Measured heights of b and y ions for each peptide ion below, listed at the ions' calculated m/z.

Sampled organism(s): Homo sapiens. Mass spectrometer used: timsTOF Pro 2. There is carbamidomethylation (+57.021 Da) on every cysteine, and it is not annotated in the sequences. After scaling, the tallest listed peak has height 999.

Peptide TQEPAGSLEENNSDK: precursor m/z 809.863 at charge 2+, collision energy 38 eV
230.114	531	b2
349.172	999	y3
359.156	629	b3
456.209	629	b4
527.246	323	b5
577.258	751	y5
671.299	572	b7
706.300	566	y6
835.343	549	y7
1035.459	352	y9
1092.480	757	y10
1260.570	924	y12
1389.613	312	y13

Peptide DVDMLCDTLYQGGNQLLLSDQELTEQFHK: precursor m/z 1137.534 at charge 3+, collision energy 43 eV
330.130	640	b3
461.170	251	b4
574.254	512	b5
681.320	348	y11(2+)
734.285	507	b6
737.862	999	y12(2+)
789.389	440	y6
849.312	318	b7
850.946	507	y14(2+)
950.359	251	b8
1000.508	466	y17(2+)
1029.019	979	y18(2+)
1031.516	282	y8
1063.443	241	b9
1093.048	599	y19(2+)
1174.579	487	y20(2+)
1231.122	825	y21(2+)
1281.645	312	y22(2+)
1354.565	215	b11

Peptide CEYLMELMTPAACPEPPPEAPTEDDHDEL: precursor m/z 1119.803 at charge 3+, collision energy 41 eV
453.144	84	b3
513.230	261	y4
535.717	195	y9(2+)
566.228	120	b4
571.236	218	y10(2+)
628.257	161	y5
684.284	196	y12(2+)
697.268	257	b5
732.810	229	y13(2+)
743.284	135	y6
781.336	999	y14(2+)
826.311	121	b6
872.327	127	y7
894.384	581	y16(2+)
939.395	186	b7
974.399	284	y17(2+)
1045.436	163	y19(2+)
1070.427	274	y9
1070.436	359	b8
1093.963	474	y20(2+)
1141.464	65	y10
1144.487	169	y21(2+)
1171.483	441	b9
1210.007	104	y22(2+)
1266.549	105	y23(2+)
1268.536	307	b10
1339.573	133	b11
1367.560	43	y12
1410.610	130	b12
1464.613	133	y13
1561.665	53	y14
1570.641	62	b13
1690.708	107	y15

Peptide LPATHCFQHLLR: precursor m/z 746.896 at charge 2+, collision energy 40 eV
282.181	861	b3
383.229	999	b4
401.287	834	y3
520.288	179	b5
666.405	586	y5
680.318	413	b6
813.473	317	y6
973.504	868	y7
1110.562	317	y8
1282.647	331	y10

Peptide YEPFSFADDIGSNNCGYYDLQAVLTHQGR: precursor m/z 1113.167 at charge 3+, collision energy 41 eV
537.234	885	b4
598.306	999	y5
711.390	728	y6
771.335	778	b6
810.458	300	y7
842.372	307	b7
881.495	635	y8
1072.426	507	b9
1357.617	985	y24(2+)
1523.193	785	y27(2+)

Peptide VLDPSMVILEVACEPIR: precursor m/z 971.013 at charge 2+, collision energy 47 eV
213.160	177	b2
328.187	504	b3
385.256	252	y3
512.271	367	b5
514.298	274	y4
643.312	818	b6
674.329	610	y5
742.380	331	b7
745.366	615	y6
844.435	310	y7
855.464	999	b8
968.549	482	b9
973.477	323	y8
1086.561	447	y9
1097.591	305	b10
1196.660	349	b11
1199.645	380	y10
1298.714	482	y11
1516.786	106	y13